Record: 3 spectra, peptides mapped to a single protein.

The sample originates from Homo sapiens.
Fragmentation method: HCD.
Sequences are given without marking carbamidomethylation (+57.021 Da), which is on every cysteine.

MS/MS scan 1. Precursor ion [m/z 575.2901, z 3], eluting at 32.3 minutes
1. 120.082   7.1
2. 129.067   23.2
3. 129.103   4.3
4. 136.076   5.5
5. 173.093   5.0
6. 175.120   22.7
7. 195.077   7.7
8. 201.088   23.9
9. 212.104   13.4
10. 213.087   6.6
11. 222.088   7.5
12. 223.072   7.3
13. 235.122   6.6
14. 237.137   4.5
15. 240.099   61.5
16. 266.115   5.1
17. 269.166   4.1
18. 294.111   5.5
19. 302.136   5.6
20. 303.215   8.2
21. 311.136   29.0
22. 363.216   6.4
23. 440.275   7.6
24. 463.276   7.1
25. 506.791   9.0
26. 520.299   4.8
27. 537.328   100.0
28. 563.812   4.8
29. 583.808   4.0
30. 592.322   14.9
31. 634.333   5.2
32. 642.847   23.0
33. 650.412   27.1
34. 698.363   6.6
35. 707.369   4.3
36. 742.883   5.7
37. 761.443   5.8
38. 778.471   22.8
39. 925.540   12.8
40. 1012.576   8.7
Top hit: [-17.0265]-QQAETGNSFQLPHKR
P(correct): 0.99
Runners-up: none
Peak assignments: y1+ at 175.120, y2+ at 303.215, y3+ at 440.275, y4+ at 537.328, y4++ at 269.166, y5+ at 650.412, y6+ at 778.471, y7+ at 925.540, y7++ at 463.276, y8+ at 1012.576, y8++ at 506.791, y9++ at 563.812, y10++ at 592.322, y11++ at 642.847, y12++ at 707.369, y13++ at 742.883, b2+ at 240.099, b3+ at 311.136, y4-NH3+ at 520.299, y6-NH3+ at 761.443, y10-NH3++ at 583.808, y11-NH3++ at 634.333, y12-H2O++ at 698.363, b2-H2O+ at 222.088, b2-NH3+ at 223.072, b3-NH3+ at 294.111, a2+ at 212.104, int AE-CO at 173.093, int AE at 201.088, int PH at 235.122, int AET at 302.136, int PHK at 363.216, Imm-F at 120.082

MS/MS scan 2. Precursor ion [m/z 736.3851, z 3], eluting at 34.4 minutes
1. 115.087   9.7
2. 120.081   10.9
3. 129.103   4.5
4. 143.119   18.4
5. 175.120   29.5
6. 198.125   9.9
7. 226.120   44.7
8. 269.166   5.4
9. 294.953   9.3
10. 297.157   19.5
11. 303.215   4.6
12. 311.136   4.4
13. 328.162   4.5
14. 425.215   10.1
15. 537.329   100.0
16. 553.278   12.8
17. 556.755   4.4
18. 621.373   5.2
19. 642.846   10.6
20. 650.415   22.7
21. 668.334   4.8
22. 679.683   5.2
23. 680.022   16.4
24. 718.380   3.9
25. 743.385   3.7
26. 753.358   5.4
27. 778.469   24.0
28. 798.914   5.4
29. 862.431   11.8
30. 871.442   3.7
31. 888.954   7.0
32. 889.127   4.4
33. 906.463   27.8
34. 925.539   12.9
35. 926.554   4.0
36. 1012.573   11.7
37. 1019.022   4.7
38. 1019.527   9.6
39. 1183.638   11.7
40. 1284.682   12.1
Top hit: GIPQAQQAETGNSFQLPHKR
P(correct): 0.99
Runners-up: none
Peak assignments: y1+ at 175.120, y2+ at 303.215, y4+ at 537.329, y4++ at 269.166, y5+ at 650.415, y6+ at 778.469, y7+ at 925.539, y8+ at 1012.573, y10+ at 1183.638, y11+ at 1284.682, y11++ at 642.846, y16++ at 906.463, y18++ at 1019.022, y18+++ at 679.683, y15-NH3++ at 862.431, a2+ at 143.119, int PQ-CO at 198.125, int PQ at 226.120, int PQA at 297.157, int QAQ at 328.162, int PQAQ at 425.215, int PQAQQ at 553.278, Imm-F at 120.081, y18++ isotope at 1019.527

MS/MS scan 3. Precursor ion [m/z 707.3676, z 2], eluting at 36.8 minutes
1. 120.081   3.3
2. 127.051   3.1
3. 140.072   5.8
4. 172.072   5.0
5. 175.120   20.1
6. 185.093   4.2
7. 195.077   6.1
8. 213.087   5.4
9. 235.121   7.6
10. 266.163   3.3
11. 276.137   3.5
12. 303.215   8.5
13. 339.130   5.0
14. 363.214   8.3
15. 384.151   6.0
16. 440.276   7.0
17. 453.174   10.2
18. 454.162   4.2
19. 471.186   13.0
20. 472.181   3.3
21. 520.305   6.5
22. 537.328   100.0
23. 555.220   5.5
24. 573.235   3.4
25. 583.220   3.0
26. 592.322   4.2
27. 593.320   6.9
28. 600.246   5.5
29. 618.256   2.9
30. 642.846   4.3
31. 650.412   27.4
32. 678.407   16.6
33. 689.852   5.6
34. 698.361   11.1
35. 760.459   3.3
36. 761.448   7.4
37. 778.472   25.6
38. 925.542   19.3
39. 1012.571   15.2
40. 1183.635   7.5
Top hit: ETGNSFQLPHKR
P(correct): 0.99
Runners-up: none
Peak assignments: y1+ at 175.120, y2+ at 303.215, y3+ at 440.276, y4+ at 537.328, y5+ at 650.412, y6+ at 778.472, y7+ at 925.542, y8+ at 1012.571, y10+ at 1183.635, y10++ at 592.322, y11++ at 642.846, y4-NH3+ at 520.305, y6-NH3+ at 761.448, b2-H2O+ at 213.087, b4-H2O+ at 384.151, b5-H2O+ at 471.186, b6-H2O+ at 618.256, precursor-H2O++ at 698.361, int GN at 172.072, int PH at 235.121, int HK at 266.163, int FQ at 276.137, int PHK at 363.214, Imm-F at 120.081

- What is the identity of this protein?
  Insulin-like peptide INSL5 (INSL5, Q9Y5Q6).

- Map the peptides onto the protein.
  GIPQAQQAETGNSFQLPHKR (52-71), QQAETGNSFQLPHKR (57-71), ETGNSFQLPHKR (60-71).

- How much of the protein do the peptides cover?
  They cover 15% of the protein, 20 of its 135 residues.